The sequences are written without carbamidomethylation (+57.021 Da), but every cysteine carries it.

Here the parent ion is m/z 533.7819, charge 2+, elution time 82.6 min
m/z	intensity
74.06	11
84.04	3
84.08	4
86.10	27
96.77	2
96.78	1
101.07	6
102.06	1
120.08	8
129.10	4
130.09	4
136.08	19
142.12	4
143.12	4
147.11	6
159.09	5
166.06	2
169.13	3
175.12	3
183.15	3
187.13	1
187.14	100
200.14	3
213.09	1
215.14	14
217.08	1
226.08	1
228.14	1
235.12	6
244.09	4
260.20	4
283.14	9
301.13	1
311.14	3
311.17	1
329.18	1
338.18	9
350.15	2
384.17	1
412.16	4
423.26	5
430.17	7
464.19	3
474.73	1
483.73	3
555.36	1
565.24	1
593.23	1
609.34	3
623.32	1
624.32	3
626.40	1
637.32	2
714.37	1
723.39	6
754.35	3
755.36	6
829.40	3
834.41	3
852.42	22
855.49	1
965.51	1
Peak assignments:
* 147.11 = y1 +K
* 260.20 = y2 +L
* 423.26 = y3 +Y
* 609.34 = y4 +W
* 723.39 = y5 +N
* 852.42 = y6 +E
* 965.51 = y7 +I
* 215.14 = b2 +TI
* 129.10 = y1-H2O
* 130.09 = y1-NH3
* 834.41 = y6-H2O
* 74.06 = a1
* 187.14 = a2
* 226.08 = int(EN-H2O)
* 244.09 = int(EN)
* 301.13 = int(NW)
* 350.15 = int(WY)
* 412.16 = int(ENW-H2O)
* 430.17 = int(ENW)
* 464.19 = int(NWY)
* 593.23 = int(ENWY)
* 84.04 = imm. E-H2O
* 84.08 = imm. K-NH3
* 86.10 = imm. L/I
* 102.06 = imm. E
* 136.08 = imm. Y
* 159.09 = imm. W
Proposed peptides:
#1 TIENWYLK (0.99)
Modified residues: none; Elemental formula: C51H75N11O14; Mass error: -0.2 ppm; Explained intensity: 72%; Bonds covered: 7 of 7; Protein match: NH(3)-dependent NAD(+) synthetase (nadE, Q8XDZ9); Species: Escherichia coli; Precursor neutral mass: 1065.549 Da

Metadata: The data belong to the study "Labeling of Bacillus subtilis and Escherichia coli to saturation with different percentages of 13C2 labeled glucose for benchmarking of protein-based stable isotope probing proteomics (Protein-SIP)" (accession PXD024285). Organisms in this study: Escherichia coli and Bacillus subtilis subsp. subtilis 6051-HGW. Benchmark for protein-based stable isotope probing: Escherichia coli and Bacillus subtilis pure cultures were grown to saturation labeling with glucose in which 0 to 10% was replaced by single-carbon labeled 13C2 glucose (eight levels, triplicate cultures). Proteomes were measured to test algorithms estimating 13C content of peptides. Recorded for this sample: strain: K12; material: cells; medium: M9 minimal medium with glucose; treatment: glucose-2-13C labeling; dose: 0% 13C2 glucose (natural abundance). The peptides come from proteins digested with trypsin. Spectra were acquired by HCD fragmentation; the instrument was Q Exactive Plus.